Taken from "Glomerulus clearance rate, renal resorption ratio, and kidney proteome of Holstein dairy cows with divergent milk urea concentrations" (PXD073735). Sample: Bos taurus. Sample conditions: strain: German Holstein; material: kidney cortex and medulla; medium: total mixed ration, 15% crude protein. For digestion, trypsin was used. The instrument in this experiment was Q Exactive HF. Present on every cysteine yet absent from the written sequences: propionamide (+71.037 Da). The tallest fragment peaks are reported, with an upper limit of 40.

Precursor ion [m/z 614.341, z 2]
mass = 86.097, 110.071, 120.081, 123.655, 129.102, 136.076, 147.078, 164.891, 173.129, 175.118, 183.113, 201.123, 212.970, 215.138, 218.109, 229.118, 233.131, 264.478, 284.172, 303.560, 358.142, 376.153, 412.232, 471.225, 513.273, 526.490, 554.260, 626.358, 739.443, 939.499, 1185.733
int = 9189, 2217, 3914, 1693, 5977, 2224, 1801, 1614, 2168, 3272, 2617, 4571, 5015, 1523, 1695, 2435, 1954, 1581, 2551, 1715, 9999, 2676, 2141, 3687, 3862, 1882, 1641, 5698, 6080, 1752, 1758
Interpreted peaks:
| m/z | ion |
|---|---|
| 284.172 | y2 +HK |
| 412.232 | y4 +GA |
| 513.273 | y5 +T |
| 626.358 | y6 +I |
| 739.443 | y7 +L |
| 229.118 | b2 +EV |
| 376.153 | b3 +M[Oxidation] |
| 129.102 | y1-18 |
| 358.142 | b3-18 |
| 471.225 | b4-18 |
| 201.123 | a2 |
| 215.138 | internal IT |
| 86.097 | imm(L/I) |
| 110.071 | imm(H) |
Best match: EVM[Oxidation]ILITGAHK
Est. probability: 99%
Molecular formula: C54H94N14O16S
Calculated monoisotopic mass: 1226.6693 Da
Explained intensity: 62%
Backbone bonds with an ion: 7 of 10
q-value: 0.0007
Measured neutral mass: 1226.667 Da